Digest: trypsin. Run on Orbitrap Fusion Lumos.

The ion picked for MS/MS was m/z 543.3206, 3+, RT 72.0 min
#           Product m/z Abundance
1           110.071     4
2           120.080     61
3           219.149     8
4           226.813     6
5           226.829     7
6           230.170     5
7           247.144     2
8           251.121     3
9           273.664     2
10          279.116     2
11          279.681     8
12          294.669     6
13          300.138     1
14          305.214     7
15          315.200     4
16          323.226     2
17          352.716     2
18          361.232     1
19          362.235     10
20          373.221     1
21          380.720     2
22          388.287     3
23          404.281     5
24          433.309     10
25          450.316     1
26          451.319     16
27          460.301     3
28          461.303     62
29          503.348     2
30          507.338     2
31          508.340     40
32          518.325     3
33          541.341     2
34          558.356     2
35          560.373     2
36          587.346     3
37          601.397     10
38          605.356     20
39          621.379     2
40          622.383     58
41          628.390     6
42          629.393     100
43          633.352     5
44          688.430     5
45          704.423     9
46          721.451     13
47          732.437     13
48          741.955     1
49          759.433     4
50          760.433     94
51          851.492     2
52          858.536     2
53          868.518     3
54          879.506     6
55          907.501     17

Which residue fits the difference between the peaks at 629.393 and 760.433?
The gap comes to 131.040. The residue that fits is methionine (M), residue mass 131.040.

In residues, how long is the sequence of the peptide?
The peptide is 10 residues long.

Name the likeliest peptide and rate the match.
(tmtpro)-GVPAMFVNGK(tmtpro), probability 0.99

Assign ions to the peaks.
  120.080 Imm-F
  219.149 int. FV-CO
  247.144 int. FV
  251.121 int. MF-CO
  279.116 int. MF
  300.138 int. PAM
  305.214 whole tag
  352.716 y(4)-NH3(2+)
  361.232 y(4)(2+)
  362.235 b(1)
  433.309 a(2)
  451.319 y(1)
  461.303 b(2)
  508.340 y(2)
  558.356 b(3)
  601.397 a(4)
  605.356 y(3)-NH3
  622.383 y(3)
  629.393 b(4)
  704.423 y(4)-NH3
  721.451 y(4)
  732.437 a(5)
  760.433 b(5)
  851.492 y(5)-NH3
  868.518 y(5)
  879.506 a(6)
  907.501 b(6)

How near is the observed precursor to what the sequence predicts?
Calculated m/z 543.3210 implies an error of -0.8 ppm.

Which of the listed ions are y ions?
y1, y2, y3, y4 and y5.

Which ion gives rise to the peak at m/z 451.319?
m/z 451.319 represents y(1), namely the last residue (K), charge 1+.

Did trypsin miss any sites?
No.